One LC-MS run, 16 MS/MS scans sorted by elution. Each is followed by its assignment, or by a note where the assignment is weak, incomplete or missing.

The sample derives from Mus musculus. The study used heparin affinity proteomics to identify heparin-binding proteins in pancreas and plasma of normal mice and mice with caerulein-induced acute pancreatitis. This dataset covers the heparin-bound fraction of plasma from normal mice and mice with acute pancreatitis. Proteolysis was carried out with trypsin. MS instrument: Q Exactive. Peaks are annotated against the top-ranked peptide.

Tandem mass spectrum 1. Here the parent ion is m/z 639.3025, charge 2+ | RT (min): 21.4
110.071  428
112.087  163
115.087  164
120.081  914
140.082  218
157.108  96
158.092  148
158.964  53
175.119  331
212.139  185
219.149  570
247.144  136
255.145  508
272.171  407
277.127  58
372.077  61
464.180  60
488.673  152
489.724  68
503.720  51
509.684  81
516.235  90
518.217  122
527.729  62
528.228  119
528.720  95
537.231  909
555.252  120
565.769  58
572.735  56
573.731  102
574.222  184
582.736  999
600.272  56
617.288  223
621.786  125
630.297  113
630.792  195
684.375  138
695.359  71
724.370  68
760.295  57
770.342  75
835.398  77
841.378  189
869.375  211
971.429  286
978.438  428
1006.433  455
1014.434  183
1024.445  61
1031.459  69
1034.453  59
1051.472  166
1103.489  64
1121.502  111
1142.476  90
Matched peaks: 175.119 is y1 +R; 272.171 is y2 +P; 695.359 is y6; 1031.459 is y10; 516.235 is y10++; 565.769 is y11++ +V; 247.144 is b2 +FV; 869.375 is b9; 1006.433 is b10 +H; 503.720 is b10++; 1103.489 is b11 +P; 157.108 is y1-H2O; 158.092 is y1-NH3; 255.145 is y2-NH3; 1014.434 is y10-NH3; 219.149 is a2; 841.378 is a9; 978.438 is a10; 630.297 is p-H2O++; 630.792 is p-NH3++; 110.071 is immonium H; 112.087 is immonium R-NH3; 120.081 is immonium F
Ranking:
1. FVGGAENTAHPR plus a sodium ion in place of a proton (+21.982 Da), site not determined [0.90]
Neutral mass: 1276.590 Da

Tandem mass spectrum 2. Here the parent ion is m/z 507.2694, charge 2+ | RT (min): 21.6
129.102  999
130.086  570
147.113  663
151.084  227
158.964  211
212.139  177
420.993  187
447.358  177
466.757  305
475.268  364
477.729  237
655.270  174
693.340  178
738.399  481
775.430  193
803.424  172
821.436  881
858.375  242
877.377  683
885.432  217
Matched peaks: 147.113 is y1 +K; 738.399 is y6; 885.432 is y7 +M(ox); 655.270 is b5; 129.102 is y1-H2O; 130.086 is y1-NH3; 821.436 is y7-CH4SO; 212.139 is b2-CH4SO; 803.424 is b7-CH4SO; 475.268 is p-CH4SO++
Ranking:
1. KM(ox)VEEIVK + a sodium ion in place of a proton (+21.982 Da) (site open) [0.90]
Neutral mass: 1012.524 Da

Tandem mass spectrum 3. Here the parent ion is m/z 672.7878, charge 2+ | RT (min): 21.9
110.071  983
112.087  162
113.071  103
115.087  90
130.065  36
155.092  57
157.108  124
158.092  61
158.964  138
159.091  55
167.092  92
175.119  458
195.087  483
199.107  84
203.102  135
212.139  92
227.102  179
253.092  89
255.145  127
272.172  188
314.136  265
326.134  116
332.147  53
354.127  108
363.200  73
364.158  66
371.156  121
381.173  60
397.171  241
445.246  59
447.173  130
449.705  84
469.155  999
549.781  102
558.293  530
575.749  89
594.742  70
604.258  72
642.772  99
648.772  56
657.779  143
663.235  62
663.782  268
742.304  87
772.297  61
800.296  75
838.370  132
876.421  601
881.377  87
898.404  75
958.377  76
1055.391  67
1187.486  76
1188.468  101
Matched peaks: none
Ranking: no confident match
Neutral mass: 1343.561 Da

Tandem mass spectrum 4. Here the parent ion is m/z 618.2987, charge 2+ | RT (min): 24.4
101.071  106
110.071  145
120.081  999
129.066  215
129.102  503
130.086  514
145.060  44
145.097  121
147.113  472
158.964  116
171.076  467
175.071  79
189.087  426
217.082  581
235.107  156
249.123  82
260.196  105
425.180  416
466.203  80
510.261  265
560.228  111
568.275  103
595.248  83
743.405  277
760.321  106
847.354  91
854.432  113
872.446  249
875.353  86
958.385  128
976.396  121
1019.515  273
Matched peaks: 147.113 is y1 +K; 260.196 is y2 +L; 743.405 is y6; 872.446 is y7 +E; 1019.515 is y8 +F; 510.261 is y8++; 217.082 is b2 +TD; 875.353 is b7; 976.396 is b8 +T; 129.102 is y1-H2O; 130.086 is y1-NH3; 854.432 is y7-H2O; 958.385 is b8-H2O; 189.087 is a2; 847.354 is a7; 110.071 is immonium H; 120.081 is immonium F
Ranking:
1. TDFESH(cam)TTLK [0.70]
Neutral mass: 1234.583 Da

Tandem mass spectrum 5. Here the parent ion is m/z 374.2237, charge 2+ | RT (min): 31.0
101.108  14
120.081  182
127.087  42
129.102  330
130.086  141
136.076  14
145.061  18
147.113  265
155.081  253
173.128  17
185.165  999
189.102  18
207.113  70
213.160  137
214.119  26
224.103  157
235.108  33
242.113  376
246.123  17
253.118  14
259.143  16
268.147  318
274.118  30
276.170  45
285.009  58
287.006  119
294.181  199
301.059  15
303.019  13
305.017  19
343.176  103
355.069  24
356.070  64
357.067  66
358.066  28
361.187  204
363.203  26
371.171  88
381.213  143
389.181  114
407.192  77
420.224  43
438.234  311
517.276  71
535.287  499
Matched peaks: 147.113 is y1 +K; 294.181 is y2 +F; 381.213 is y3 +S; 438.234 is y4 +G; 535.287 is y5 +P; 268.147 is y5++; 213.160 is b2 +LV; 129.102 is y1-H2O; 130.086 is y1-NH3; 276.170 is y2-H2O; 363.203 is y3-H2O; 420.224 is y4-H2O; 517.276 is y5-H2O; 259.143 is y5-H2O++; 185.165 is a2; 127.087 is int(PG-CO); 145.061 is int(GS); 155.081 is int(PG); 207.113 is int(SF-CO); 224.103 is int(PGS-H2O); 235.108 is int(SF); 242.113 is int(PGS); 389.181 is int(PGSF); 101.108 is immonium K; 120.081 is immonium F
Ranking:
1. LVPGSFK [0.99]
Mass error: +0.2 ppm
Bond coverage: 5 of 6
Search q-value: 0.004
Neutral mass: 746.433 Da
Cleavage: one end was not made by the enzyme

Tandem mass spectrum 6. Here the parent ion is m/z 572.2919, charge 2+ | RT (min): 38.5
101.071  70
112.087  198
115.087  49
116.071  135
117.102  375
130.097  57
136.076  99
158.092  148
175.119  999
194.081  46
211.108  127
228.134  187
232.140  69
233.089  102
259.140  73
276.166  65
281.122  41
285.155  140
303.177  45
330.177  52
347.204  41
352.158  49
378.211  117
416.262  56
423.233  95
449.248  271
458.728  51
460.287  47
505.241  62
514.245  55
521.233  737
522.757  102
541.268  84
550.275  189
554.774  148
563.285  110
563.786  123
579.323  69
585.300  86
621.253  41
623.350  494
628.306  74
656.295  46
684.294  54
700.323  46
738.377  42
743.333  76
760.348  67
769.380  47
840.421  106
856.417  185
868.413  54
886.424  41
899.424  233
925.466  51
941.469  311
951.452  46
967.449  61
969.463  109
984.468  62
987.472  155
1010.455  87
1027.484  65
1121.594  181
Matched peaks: 175.119 is y1 +R; 276.166 is y2 +T; 347.204 is y3 +A; 460.287 is y4 +L; 623.350 is y5 +Y; 458.728 is y8++ +GVD(na); 522.757 is y9++ +Q; 228.134 is b2 +VQ; 285.155 is b3 +G; 521.233 is b5 +VD(na); 684.294 is b6 +Y; 868.413 is b8 +LA; 969.463 is b9 +T; 158.092 is y1-NH3; 259.140 is y2-NH3; 330.177 is y3-NH3; 303.177 is y5-H2O++; 743.333 is y6-NH3; 899.424 is y8-NH3; 1027.484 is y9-NH3; 514.245 is y9-NH3++; 211.108 is b2-NH3; 951.452 is b9-H2O; 840.421 is a8; 941.469 is a9; 563.285 is p-H2O++; 101.071 is immonium Q; 112.087 is immonium R-NH3; 136.076 is immonium Y; 563.786 is p-H2O++ 13C
Ranking:
1. VQGVDYLATR plus a sodium ion in place of a proton (+21.982 Da), site not determined [0.90]
Neutral mass: 1142.569 Da

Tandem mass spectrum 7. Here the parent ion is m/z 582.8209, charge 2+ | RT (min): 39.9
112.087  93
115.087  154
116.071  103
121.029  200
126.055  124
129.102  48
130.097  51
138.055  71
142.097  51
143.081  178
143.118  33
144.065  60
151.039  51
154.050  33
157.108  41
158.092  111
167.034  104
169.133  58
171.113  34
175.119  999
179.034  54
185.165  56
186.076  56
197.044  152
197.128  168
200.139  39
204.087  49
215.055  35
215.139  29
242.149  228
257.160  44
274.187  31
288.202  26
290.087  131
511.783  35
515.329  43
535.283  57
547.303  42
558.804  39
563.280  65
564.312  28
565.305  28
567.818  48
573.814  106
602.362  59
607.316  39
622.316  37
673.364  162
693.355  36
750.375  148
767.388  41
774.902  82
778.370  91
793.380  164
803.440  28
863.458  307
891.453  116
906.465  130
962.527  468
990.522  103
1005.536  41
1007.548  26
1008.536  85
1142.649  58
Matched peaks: 175.119 is y1 +R; 274.187 is y2 +V; 515.329 is y5 +AGL; 602.362 is y6 +S; 511.783 is y10++; 547.303 is y11++ +A; 143.081 is b2 +AA; 242.149 is b3 +V; 563.280 is b6 +LGE(na); 778.370 is b9 +SAG; 891.453 is b10 +L; 990.522 is b11 +V; 157.108 is y1-H2O; 158.092 is y1-NH3; 257.160 is y2-NH3; 793.380 is y8-NH3; 906.465 is y9-NH3; 1005.536 is y10-NH3; 115.087 is a2; 535.283 is a6; 750.375 is a9; 863.458 is a10; 962.527 is a11; 573.814 is p-H2O++; 143.118 is int(AV-CO); 171.113 is int(AV); 112.087 is immonium R-NH3
Ranking:
1. AAVLGESAGLVR, carrying a sodium ion in place of a proton (+21.982 Da) at an undetermined site [0.90]
Neutral mass: 1163.627 Da

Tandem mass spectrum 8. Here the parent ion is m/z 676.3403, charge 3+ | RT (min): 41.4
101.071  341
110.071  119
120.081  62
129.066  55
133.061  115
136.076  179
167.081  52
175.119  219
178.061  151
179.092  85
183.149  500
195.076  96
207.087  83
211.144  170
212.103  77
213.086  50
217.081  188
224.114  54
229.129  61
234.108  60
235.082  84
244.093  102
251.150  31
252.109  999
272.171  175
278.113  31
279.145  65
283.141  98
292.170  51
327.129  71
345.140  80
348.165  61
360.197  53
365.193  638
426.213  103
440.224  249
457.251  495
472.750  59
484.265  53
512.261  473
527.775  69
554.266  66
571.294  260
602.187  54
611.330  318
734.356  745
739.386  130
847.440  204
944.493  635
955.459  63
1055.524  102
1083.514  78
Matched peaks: 175.119 is y1 +R; 360.197 is y3 +GQ; 457.251 is y4 +P; 229.129 is y4++; 571.294 is y5 +N; 734.356 is y6 +Y; 847.440 is y7 +I; 944.493 is y8 +P; 472.750 is y8++; 252.109 is b2 +(cam)-GH; 365.193 is b3 +I; 512.261 is b4 +F; 611.330 is b5 +V; 739.386 is b6 +Q; 955.459 is b8 +TD; 1083.514 is b9 +Q; 440.224 is y4-NH3; 554.266 is y5-NH3; 1055.524 is y9-NH3; 224.114 is a2; 484.265 is a4; 183.149 is int(PI-CO); 211.144 is int(PI); 212.103 is int(NP); 217.081 is int(TD); 244.093 is int(DQ); 251.150 is int(HI); 278.113 is int(YN); 283.141 is int(PGQ); 327.129 is int(QTD-H2O); 345.140 is int(QTD); 101.071 is immonium Q; 110.071 is immonium H; 120.081 is immonium F; 136.076 is immonium Y
Ranking:
1. (cam)-GHIFVQTDQPIYNPGQR [0.65]
2. GH(cam)IFVQTDQPIYNPGQR [0.10]
Positional isomers that this scan does not fully resolve.
Neutral mass: 2025.999 Da

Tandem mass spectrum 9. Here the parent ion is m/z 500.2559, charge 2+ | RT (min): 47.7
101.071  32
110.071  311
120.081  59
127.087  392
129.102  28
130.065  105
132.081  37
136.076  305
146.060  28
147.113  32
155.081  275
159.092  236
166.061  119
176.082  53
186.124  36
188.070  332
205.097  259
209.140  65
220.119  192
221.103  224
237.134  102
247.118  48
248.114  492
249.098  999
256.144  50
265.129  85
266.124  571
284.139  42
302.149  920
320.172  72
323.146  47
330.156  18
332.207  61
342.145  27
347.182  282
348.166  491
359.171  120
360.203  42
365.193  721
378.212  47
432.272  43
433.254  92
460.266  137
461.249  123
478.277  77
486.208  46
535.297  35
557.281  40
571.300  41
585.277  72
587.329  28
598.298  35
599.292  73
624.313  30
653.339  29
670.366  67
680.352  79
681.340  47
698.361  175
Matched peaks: 205.097 is y1 +W; 302.149 is y2 +P; 359.171 is y3 +G; 266.124 is b2 +QH; 365.193 is b3 +V; 478.277 is b4 +I; 698.361 is b6 +YG; 284.139 is y2-H2O; 248.114 is b2-H2O; 249.098 is b2-NH3; 347.182 is b3-H2O; 348.166 is b3-NH3; 460.266 is b4-H2O; 461.249 is b4-NH3; 624.313 is b5-NH3; 680.352 is b6-H2O; 681.340 is b6-NH3; 101.071 is a1; 670.366 is a6; 127.087 is int(GP-CO); 155.081 is int(GP); 209.140 is int(HV-CO); 237.134 is int(HV); 110.071 is immonium H; 136.076 is immonium Y; 159.092 is immonium W
Ranking:
1. QHVIYGPW [0.99]
Mass error: -0.2 ppm
Bond coverage: 6 of 7
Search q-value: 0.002
Neutral mass: 998.497 Da
Cleavage: one end was not made by the enzyme

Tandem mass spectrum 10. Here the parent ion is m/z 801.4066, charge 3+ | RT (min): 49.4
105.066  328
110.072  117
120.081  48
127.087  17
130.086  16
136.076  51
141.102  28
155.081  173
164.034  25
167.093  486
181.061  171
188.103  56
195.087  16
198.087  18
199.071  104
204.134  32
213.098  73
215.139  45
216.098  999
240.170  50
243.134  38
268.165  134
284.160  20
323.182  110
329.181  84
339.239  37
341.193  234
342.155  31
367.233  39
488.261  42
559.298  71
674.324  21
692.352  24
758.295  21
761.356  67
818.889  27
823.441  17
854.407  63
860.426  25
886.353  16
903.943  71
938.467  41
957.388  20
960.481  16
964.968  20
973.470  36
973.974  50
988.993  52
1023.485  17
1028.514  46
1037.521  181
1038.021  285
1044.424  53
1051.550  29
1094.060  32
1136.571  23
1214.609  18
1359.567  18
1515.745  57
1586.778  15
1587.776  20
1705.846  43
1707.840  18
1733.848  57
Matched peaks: 341.193 is y2 +H(cam)K; 488.261 is y3 +F; 559.298 is y4 +A; 674.324 is y5 +D; 761.356 is y6 +S; 860.426 is y7 +V; 1023.485 is y8 +Y; 1136.571 is y9 +L; 818.889 is y14++; 854.407 is y15++ +A; 903.943 is y16++ +V; 960.481 is y17++ +I; 988.993 is y18++ +G; 1037.521 is y19++ +P; 1094.060 is y20++ +L; 216.098 is b2 +SQ; 329.181 is b3 +L; 130.086 is y1-NH3; 323.182 is y2-H2O; 1028.514 is y19-H2O++; 198.087 is b2-H2O; 199.071 is b2-NH3; 188.103 is a2; 127.087 is int(PG-CO); 155.081 is int(PG); 268.165 is int(LPG); 342.155 is int(FH(cam)); 367.233 is int(PGIV); 110.072 is immonium H; 120.081 is immonium F; 136.076 is immonium Y; 1038.021 is y19++ 13C
Ranking:
1. SQLPGIVAGGRDDLYVSDAFH(cam)K [0.70]
Neutral mass: 2401.198 Da

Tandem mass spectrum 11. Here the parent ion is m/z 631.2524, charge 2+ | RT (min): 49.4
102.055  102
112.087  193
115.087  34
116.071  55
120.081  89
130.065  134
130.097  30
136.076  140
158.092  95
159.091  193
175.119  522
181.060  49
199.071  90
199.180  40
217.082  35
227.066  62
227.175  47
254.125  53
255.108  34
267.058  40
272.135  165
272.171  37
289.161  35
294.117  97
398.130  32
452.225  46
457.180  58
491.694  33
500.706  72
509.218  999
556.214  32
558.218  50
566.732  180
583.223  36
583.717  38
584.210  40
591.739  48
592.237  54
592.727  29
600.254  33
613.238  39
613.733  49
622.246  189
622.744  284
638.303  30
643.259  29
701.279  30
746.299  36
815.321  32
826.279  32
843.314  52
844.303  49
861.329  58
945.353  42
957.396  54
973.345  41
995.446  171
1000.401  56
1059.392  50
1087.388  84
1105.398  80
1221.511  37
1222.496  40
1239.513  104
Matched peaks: 175.119 is y1 +R; 289.161 is y2 +N; 452.225 is y3 +Y; 638.303 is y4 +W; 995.446 is y8; 267.058 is b2 +E(na)D; 973.345 is b8; 1087.388 is b9 +N; 158.092 is y1-NH3; 272.135 is y2-NH3; 945.353 is a8; 1059.392 is a9; 622.246 is p-H2O++; 622.744 is p-NH3++; 112.087 is immonium R-NH3; 136.076 is immonium Y; 159.091 is immonium W
Ranking:
1. EDGGGWWYNR and a sodium ion in place of a proton (+21.982 Da), position not fixed by the fragments [0.90]
Neutral mass: 1260.490 Da

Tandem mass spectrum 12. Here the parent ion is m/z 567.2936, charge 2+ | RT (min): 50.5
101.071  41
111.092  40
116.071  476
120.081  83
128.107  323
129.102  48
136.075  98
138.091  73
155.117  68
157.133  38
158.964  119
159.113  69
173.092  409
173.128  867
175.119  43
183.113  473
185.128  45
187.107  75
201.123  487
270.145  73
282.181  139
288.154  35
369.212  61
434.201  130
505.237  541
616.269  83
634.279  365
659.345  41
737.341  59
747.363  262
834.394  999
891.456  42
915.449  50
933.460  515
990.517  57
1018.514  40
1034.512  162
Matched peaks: none
Ranking: no reliable match
Neutral mass: 1132.573 Da

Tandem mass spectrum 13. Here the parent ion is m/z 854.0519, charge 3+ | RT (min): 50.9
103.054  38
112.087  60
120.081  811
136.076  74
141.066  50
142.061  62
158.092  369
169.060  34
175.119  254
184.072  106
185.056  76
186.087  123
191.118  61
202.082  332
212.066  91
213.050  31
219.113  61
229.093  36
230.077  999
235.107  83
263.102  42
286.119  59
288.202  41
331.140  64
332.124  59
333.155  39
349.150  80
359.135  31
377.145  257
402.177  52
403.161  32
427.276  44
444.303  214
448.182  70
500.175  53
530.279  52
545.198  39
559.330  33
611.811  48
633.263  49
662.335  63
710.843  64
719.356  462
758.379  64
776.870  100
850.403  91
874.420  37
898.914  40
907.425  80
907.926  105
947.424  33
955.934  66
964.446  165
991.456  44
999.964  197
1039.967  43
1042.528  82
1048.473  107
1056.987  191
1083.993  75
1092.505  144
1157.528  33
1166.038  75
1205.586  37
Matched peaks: 175.119 is y1 +R; 444.303 is y3 +LR; 559.330 is y4 +D; 530.279 is y9++; 611.811 is y10++ +Y; 662.335 is y11++ +T; 719.356 is y12++ +N; 776.870 is y13++ +D; 850.403 is y14++ +F; 907.425 is y15++ +N; 964.446 is y16++ +N; 999.964 is y17++ +A; 1056.987 is y18++ +N; 1092.505 is y19++ +A; 1166.038 is y20++ +F; 230.077 is b2 +(cam)-GD; 377.145 is b3 +F; 448.182 is b4 +A; 633.263 is b6 +NA; 158.092 is y1-NH3; 427.276 is y3-NH3; 758.379 is y6-NH3; 1042.528 is y9-NH3; 1205.586 is y10-NH3; 710.843 is y12-NH3++; 898.914 is y15-NH3++; 955.934 is y16-NH3++; 991.456 is y17-NH3++; 1048.473 is y18-NH3++; 1083.993 is y19-NH3++; 1157.528 is y20-NH3++; 212.066 is b2-H2O; 359.135 is b3-H2O; 545.198 is b5-NH3; 202.082 is a2; 349.150 is a3; 186.087 is int(AN); 191.118 is int(FA-CO); 219.113 is int(FA); 229.093 is int(NN); 235.107 is int(DF-CO); 263.102 is int(DF); 333.155 is int(FAN); 112.087 is immonium R-NH3; 120.081 is immonium F; 136.076 is immonium Y; 907.926 is y15++ 13C
Ranking:
1. (cam)-GDFANANNFDNTYGQVSEDLRR [0.70]
Neutral mass: 2559.134 Da

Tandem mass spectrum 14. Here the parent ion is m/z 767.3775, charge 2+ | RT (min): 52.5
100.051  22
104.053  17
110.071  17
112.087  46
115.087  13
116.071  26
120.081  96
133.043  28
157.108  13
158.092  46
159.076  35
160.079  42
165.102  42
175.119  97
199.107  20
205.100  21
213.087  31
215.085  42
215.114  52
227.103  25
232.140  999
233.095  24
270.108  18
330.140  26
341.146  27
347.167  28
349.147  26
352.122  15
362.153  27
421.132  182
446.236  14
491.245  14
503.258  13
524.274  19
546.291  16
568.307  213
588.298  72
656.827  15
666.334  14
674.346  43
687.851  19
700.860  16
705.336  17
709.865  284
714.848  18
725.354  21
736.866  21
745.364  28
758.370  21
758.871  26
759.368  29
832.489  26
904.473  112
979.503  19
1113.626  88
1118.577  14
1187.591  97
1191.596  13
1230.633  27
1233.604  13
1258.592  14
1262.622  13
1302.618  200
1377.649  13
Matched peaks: none
Ranking: not identified
Neutral mass: 1532.740 Da

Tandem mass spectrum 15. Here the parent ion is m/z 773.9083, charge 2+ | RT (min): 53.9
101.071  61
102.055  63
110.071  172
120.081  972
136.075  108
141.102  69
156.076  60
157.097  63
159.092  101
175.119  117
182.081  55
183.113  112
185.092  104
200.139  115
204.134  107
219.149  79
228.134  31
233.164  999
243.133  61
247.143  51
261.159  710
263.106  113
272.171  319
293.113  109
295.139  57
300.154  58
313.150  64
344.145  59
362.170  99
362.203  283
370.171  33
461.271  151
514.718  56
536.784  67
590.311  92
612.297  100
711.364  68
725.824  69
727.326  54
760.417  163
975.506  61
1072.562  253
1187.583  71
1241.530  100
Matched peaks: none
Ranking: not identified
Neutral mass: 1545.802 Da

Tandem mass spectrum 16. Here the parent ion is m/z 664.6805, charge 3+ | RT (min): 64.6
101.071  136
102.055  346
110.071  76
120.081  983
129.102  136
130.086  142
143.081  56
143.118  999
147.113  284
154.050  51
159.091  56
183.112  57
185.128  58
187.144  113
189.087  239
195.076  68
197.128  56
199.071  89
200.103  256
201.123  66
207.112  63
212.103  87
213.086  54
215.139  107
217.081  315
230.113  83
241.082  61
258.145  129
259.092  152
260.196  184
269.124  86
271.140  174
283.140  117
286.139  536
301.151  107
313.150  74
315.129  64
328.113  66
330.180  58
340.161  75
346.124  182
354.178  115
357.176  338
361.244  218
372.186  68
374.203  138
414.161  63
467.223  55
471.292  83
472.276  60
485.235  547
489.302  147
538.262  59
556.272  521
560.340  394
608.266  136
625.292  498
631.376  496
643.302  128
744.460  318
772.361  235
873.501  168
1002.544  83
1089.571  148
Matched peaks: 147.113 is y1 +K; 260.196 is y2 +I; 361.244 is y3 +T; 489.302 is y4 +Q; 560.340 is y5 +A; 631.376 is y6 +A; 744.460 is y7 +L; 873.501 is y8 +E; 1002.544 is y9 +E; 1089.571 is y10 +S; 286.139 is b2 +(cam)-LD; 357.176 is b3 +A; 485.235 is b4 +Q; 556.272 is b5 +A; 643.302 is b6 +S; 129.102 is y1-H2O; 130.086 is y1-NH3; 471.292 is y4-H2O; 472.276 is y4-NH3; 467.223 is b4-H2O; 538.262 is b5-H2O; 625.292 is b6-H2O; 772.361 is b7-H2O; 143.118 is a1; 258.145 is a2; 143.081 is int(AA); 183.112 is int(LS-H2O); 185.128 is int(LA); 187.144 is int(TI-CO); 189.087 is int(SE-CO); 197.128 is int(TI-H2O); 199.071 is int(SE-H2O); 200.103 is int(AQ); 201.123 is int(LS); 212.103 is int(QT-H2O); 215.139 is int(TI); 217.081 is int(SE); 230.113 is int(QT); 241.082 is int(EE-H2O); 259.092 is int(EE); 271.140 is int(AQA); 283.140 is int(AQT-H2O); 301.151 is int(AQT); 315.129 is int(DAQ); 328.113 is int(SEE-H2O); 346.124 is int(SEE); 372.186 is int(AAQT); 101.071 is immonium Q; 102.055 is immonium E; 120.081 is immonium F
Ranking:
1. (cam)-LDAQASFLSEELAAQTIK [0.75]
Neutral mass: 1991.020 Da